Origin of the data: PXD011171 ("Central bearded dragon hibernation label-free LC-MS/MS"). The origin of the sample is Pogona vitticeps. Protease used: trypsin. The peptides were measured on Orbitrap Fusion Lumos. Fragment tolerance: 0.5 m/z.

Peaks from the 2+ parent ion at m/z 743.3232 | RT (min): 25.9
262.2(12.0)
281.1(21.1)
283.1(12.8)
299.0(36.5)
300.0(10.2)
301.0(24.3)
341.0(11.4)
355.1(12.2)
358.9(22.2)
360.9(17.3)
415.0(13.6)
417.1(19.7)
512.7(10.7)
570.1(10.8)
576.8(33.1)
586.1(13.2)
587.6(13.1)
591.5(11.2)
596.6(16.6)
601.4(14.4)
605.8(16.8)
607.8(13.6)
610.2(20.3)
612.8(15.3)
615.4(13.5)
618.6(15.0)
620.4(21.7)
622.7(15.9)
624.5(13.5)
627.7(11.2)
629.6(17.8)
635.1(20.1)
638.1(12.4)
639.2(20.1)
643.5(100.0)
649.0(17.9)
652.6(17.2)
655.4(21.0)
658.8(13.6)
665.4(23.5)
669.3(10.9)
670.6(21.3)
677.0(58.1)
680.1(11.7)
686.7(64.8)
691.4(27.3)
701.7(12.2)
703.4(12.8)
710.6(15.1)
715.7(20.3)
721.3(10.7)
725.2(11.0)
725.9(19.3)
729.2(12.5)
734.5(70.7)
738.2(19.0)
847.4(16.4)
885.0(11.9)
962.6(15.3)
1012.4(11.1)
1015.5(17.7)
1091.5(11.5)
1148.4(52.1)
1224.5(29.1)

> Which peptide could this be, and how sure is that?
ISHGEDRC[+57.0215]GPDKD
Confidence in the match: 99%

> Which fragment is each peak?
262.2 = y2; 639.2 = b6; 643.5 = y11 2+; 677.0 = b12 2+; 686.7 = y12 2+; 691.4 = y6; 734.5 = precursor-H2O 2+; 847.4 = y7; 962.6 = y8; 1012.4 = b9; 1091.5 = y9 or b10-H2O; 1148.4 = y10; 1224.5 = b11

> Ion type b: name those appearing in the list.
b6, b9, b11 and b12.

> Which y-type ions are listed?
y2, y6, y7, y8, y10, y11 and y12.

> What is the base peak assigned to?
The ion observed at m/z 643.5 is y11 2+. It represents the last 11 residues (HGEDRCGPDKD), charge 2+.

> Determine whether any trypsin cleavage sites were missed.
2, located after R7 and K12.